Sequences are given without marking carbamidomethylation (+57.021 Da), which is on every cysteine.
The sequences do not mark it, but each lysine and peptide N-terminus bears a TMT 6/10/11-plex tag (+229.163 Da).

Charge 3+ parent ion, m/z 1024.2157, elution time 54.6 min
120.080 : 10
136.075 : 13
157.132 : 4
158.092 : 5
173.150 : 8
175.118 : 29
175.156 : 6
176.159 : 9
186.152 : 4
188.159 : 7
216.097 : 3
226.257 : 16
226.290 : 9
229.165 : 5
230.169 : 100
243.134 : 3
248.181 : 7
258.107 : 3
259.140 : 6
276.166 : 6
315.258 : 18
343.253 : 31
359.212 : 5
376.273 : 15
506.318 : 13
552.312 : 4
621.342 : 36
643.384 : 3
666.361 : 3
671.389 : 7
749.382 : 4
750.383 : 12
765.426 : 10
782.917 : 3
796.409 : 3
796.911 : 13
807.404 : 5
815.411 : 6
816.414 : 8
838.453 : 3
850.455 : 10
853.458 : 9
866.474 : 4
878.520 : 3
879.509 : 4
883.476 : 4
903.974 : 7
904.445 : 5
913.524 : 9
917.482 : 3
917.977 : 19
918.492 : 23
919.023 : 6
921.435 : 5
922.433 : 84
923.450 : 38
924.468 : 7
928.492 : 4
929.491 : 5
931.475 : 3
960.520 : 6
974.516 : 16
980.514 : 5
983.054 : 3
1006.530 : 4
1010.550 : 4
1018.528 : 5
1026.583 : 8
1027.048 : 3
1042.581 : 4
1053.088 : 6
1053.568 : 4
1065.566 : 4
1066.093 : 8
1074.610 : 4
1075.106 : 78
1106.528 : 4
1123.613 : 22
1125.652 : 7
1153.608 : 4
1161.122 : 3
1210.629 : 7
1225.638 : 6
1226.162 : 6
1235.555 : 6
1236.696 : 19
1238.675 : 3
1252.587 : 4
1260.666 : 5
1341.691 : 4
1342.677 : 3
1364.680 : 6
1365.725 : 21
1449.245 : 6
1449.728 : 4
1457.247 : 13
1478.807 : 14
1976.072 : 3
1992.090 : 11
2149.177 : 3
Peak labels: 175.12 [y1+], 276.17 [y2+], 552.31 [y4+], 765.43 [y6+], 866.47 [y7+], 1123.61 [y10+], 1236.70 [y11+], 1365.73 [y12+], 1478.81 [y13+], 983.05 [y15++], 1026.58 [y16++], 2149.18 [y17+], 1075.11 [y17++], 1161.12 [y19++], 1225.64 [y20++], 1364.68 [y22++], 343.25 [b1+], 506.32 [b2+], 621.34 [b3+], 750.38 [b4+], 807.40 [b5+], 922.43 [b6+], 1106.53 [b8+], 1235.56 [b9+], 796.91 [b10++], 853.46 [b11++], 917.98 [b12++], 974.52 [b13++], 1153.61 [b17++], 1210.63 [b18++], 1341.69 [b20++], 158.09 [y1-NH3+], 259.14 [y2-NH3+], 1006.53 [y9-H2O+], 1066.09 [y17-H2O++], 1065.57 [b15-H2O++], 315.26 [a1+], 1018.53 [precursor-NH3+++], 216.10 [int TN], 243.13 [int LE], 671.39 [int PSEK], 136.08 [Y immonium], 230.17 [whole tag]
Ranked matches:
1. LYDEGDPSEKLELVTGTNVYITR (confidence 0.99)
Modified residues: only the fixed ones; Chemical formula: C131[13C]8H222N30[15N]2O45; Precursor error: -0.8 ppm; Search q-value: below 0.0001; Species: Homo sapiens; Neutral mass: 3069.625 Da; Order not fixed by the main ion series: V14-G16

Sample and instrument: Sample: Homo sapiens. Experimental condition: strain: SaOS-2; material: osteosarcoma cells; tmt mix: MST4 overexpression and empty vector control, three replicates each. Protease for the digest: trypsin. The instrument was Orbitrap Fusion, and the fragmentation method was HCD.